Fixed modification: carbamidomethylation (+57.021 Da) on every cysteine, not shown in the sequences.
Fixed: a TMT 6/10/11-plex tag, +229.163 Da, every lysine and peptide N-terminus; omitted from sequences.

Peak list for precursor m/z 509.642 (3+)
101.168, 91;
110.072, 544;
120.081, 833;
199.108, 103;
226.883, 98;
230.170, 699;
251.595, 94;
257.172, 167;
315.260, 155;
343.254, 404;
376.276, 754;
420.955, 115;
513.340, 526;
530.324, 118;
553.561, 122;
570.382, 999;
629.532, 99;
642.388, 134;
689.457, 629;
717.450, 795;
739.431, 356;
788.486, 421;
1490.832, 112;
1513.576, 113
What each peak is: y1 (376.276) | y2 (513.340) | y2(2+) (257.172) | y4 (739.431) | b1 (343.254) | b4 (570.382) | b5 (717.450) | b6 (788.486) | a1 (315.260) | a5 (689.457) | immonium H (110.072) | immonium F (120.081) | tag ion (230.170)
Sequence: ILGGFAPEHK
ID confidence: confident
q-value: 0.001 | Protein: Non-receptor tyrosine-protein kinase TNK1 (TNK1, Q13470) | Species: Homo sapiens | Observed mass: 1525.904 Da

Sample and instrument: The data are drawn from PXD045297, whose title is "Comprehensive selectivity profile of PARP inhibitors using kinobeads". Derived from Homo sapiens. Digestion enzyme: trypsin.